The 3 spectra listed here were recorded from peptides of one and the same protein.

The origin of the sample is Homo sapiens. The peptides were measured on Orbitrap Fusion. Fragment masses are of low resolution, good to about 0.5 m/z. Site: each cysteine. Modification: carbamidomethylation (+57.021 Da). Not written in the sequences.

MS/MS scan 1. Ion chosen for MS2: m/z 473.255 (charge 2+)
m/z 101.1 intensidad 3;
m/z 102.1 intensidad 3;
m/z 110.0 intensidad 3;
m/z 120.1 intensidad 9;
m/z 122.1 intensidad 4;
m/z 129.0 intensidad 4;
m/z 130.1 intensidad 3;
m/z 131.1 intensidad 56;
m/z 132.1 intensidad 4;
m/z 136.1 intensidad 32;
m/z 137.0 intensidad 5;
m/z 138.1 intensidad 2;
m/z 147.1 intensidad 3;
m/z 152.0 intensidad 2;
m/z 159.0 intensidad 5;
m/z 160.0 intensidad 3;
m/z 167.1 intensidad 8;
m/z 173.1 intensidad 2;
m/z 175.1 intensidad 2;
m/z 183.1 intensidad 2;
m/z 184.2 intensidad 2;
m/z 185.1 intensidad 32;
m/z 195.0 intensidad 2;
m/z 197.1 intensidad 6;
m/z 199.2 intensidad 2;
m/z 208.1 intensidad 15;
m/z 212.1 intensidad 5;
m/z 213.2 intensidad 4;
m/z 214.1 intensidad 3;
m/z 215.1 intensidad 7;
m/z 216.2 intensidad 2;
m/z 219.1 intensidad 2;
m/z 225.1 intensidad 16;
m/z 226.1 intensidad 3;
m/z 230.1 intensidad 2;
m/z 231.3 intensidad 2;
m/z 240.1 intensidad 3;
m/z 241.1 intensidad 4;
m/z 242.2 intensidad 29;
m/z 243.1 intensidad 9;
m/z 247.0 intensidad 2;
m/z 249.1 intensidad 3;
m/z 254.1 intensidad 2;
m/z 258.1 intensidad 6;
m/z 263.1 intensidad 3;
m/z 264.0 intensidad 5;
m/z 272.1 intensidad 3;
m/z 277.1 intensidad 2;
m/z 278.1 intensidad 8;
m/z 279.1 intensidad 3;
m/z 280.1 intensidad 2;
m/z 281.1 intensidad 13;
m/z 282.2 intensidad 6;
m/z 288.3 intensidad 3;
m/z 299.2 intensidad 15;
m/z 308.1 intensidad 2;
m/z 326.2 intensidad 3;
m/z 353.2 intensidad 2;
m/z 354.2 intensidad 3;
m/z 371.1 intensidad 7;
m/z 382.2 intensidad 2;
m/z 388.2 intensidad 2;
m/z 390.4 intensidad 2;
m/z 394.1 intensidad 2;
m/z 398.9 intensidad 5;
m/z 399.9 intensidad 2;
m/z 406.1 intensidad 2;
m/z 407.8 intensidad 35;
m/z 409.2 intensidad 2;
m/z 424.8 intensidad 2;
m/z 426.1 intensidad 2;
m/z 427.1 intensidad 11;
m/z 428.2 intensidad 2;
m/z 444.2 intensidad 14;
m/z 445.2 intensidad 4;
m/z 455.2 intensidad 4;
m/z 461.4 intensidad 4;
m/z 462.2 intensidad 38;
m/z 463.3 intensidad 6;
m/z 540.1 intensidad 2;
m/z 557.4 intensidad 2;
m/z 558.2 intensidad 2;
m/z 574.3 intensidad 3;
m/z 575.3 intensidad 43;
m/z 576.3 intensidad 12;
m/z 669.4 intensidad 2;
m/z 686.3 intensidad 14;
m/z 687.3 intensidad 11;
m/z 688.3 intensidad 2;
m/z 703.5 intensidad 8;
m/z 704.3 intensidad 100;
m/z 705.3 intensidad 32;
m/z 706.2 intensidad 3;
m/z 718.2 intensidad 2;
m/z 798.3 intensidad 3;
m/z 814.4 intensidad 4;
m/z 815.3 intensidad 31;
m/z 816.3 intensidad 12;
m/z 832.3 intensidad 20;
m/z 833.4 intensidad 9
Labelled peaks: {"185.1": "y1 +R(+10)", "299.2": "y2 +N", "462.2": "y3 +Y", "575.3": "y4 +I", "704.3": "y5 +E", "832.3": "y6 +Q", "242.2": "b2 +LQ", "371.1": "b3 +E", "167.1": "y1-H2O", "281.1": "y2-H2O", "444.2": "y3-H2O", "686.3": "y5-H2O", "814.4": "y6-H2O", "815.3": "y6-NH3", "225.1": "b2-NH3", "354.2": "b3-NH3", "136.1": "Y immonium", "463.3": "y3+i", "576.3": "y4+i", "705.3": "y5+i", "816.3": "y6-NH3+i", "833.4": "y6+i"}
First choice: LQEIYNR(+10) - confident

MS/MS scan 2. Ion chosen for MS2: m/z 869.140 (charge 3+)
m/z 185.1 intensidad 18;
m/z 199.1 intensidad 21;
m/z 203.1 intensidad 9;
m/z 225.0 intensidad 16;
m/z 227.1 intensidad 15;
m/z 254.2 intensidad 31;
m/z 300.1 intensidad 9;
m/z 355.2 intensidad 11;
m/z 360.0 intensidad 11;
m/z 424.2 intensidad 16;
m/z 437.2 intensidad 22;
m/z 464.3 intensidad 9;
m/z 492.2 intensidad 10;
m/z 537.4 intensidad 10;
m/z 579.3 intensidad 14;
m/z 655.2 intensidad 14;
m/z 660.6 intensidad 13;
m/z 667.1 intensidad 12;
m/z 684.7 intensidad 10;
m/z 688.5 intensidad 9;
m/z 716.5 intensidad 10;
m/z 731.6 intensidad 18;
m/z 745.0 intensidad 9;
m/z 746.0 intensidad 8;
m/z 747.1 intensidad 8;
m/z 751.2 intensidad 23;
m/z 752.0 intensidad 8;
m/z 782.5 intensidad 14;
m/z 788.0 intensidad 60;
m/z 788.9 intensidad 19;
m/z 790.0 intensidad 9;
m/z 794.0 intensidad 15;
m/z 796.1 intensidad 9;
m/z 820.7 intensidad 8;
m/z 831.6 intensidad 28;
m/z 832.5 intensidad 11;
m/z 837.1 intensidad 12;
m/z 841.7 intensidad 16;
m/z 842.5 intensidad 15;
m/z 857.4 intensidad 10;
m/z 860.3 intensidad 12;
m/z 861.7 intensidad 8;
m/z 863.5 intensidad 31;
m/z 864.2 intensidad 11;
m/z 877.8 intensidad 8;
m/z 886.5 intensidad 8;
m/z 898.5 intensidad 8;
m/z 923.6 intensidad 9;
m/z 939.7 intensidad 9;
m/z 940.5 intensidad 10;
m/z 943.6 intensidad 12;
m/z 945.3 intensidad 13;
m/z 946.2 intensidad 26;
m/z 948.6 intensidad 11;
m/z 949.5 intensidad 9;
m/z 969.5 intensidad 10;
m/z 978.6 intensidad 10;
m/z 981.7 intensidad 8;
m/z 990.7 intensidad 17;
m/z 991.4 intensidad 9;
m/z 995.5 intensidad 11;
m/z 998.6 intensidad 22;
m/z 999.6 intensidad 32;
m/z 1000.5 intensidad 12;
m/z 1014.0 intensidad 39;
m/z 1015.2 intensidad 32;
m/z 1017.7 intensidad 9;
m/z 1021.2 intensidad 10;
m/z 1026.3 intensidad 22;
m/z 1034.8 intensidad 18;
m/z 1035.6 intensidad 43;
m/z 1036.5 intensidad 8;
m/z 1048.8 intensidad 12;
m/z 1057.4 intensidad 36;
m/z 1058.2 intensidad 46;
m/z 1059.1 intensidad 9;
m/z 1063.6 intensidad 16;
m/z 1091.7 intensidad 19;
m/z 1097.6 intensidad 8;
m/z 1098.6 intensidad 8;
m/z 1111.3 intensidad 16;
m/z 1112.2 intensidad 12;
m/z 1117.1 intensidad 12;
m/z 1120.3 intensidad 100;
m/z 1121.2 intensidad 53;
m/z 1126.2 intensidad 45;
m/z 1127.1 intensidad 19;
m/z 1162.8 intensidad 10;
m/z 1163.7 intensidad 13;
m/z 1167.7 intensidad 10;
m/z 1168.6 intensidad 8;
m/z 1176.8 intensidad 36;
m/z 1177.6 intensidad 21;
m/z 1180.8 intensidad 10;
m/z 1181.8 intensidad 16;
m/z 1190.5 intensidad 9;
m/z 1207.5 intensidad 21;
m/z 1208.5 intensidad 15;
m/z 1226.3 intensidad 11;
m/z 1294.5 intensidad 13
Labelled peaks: {"254.2": "y2 +VK(+8)", "424.2": "y4 +GL", "537.4": "y5 +L", "923.6": "y9", "731.6": "y13^2", "796.1": "y14^2 +E", "1014.0": "y18^2", "1057.4": "y19^2 +S", "1126.2": "y20^2 +H", "227.1": "b2 +IL", "355.2": "b3 +Q", "492.2": "b4 +H", "579.3": "b5 +S", "716.5": "b6 +H", "886.5": "b8 +GI", "898.5": "b15^2", "999.6": "b17^2 +TT", "1091.7": "b19^2 +AL", "1120.3": "b20^2 +G", "1176.8": "b21^2 +L", "1226.3": "b22^2 +V", "199.1": "a2", "863.5": "prec-H2O^3"}
First choice: ILQHSHGIEEER(+10)QDLTTALGLVK(+8) - confident

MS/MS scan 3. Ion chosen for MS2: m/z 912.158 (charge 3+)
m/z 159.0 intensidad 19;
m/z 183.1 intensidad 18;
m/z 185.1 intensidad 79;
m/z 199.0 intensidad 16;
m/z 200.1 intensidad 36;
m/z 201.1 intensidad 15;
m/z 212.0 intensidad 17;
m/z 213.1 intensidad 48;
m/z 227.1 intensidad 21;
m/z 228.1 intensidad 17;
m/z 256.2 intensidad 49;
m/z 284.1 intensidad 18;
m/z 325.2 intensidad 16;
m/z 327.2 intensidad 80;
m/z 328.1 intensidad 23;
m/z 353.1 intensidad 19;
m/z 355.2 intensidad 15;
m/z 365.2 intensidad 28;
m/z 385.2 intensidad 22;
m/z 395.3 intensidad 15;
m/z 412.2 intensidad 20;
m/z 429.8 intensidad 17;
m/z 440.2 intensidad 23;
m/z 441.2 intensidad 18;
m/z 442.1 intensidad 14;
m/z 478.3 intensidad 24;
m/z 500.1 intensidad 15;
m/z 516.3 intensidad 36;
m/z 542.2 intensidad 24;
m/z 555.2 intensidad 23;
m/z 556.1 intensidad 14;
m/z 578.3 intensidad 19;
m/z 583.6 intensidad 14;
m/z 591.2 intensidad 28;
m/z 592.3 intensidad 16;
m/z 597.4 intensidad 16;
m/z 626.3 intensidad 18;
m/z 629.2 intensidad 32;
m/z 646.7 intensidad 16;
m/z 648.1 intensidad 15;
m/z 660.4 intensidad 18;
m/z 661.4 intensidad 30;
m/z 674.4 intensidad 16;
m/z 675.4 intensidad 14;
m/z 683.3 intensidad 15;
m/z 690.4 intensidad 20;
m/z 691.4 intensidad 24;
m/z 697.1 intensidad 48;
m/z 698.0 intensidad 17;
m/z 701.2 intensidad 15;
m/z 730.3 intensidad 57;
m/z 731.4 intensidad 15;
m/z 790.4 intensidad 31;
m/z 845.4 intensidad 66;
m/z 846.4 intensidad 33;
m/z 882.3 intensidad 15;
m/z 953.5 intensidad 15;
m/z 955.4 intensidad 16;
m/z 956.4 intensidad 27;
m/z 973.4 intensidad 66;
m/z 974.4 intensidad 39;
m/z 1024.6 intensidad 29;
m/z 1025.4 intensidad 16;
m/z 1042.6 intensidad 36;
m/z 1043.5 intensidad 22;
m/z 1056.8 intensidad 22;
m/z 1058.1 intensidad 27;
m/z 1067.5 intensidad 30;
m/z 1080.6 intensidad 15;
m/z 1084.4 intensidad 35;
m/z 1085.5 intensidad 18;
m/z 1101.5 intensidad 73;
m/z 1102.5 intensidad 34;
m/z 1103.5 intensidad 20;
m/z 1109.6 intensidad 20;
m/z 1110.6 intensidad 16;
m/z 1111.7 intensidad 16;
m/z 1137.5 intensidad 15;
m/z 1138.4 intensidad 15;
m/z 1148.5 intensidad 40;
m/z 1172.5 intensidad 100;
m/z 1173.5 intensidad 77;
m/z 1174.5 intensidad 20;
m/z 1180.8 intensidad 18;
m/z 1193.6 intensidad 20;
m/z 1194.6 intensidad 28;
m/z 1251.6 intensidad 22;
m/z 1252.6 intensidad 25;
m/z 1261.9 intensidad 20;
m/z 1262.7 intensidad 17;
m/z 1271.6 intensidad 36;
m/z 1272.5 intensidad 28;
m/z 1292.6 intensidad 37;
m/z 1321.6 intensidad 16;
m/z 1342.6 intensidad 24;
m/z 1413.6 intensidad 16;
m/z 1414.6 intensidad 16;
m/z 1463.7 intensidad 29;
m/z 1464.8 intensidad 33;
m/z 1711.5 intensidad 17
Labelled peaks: {"185.1": "y1 +R(+10)", "256.2": "y2 +A", "385.2": "y3 +E", "516.3": "y4 +M", "629.2": "y5 +L", "730.3": "y6 +T", "845.4": "y7 +D", "973.4": "y8 +Q", "1101.5": "y9 +Q", "1172.5": "y10 +A", "1271.6": "y11 +V", "1342.6": "y12 +A", "1413.6": "y13 +A", "1148.5": "y21^2", "1261.9": "y23^2 +NL", "213.1": "b2 +LV", "327.2": "b3 +N", "440.2": "b4 +L", "660.4": "b6 +YG", "1080.6": "b10", "1193.6": "b11 +L", "597.4": "b11^2", "1321.6": "b12 +Q", "661.4": "b12^2", "697.1": "b13^2 +A", "1463.7": "b14 +A", "955.4": "y8-H2O", "956.4": "y8-NH3", "1084.4": "y9-NH3", "731.4": "y6+i", "846.4": "y7+i", "974.4": "y8+i", "1085.5": "y9-NH3+i", "1102.5": "y9+i", "1173.5": "y10+i", "1272.5": "y11+i", "1414.6": "y13+i", "1464.8": "b14+i"}
First choice: LVNLYGLLHGLQAAVAQQDTLMEAR(+10) - confident

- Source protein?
  Rho guanine nucleotide exchange factor 2 (ARHGEF2, Q92974).

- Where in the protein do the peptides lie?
  ILQHSHGIEEERQDLTTALGLVK (401-423), LQEIYNR (442-448), LVNLYGLLHGLQAAVAQQDTLMEAR (742-766).

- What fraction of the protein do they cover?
  Covered residues: 55/986 (6%).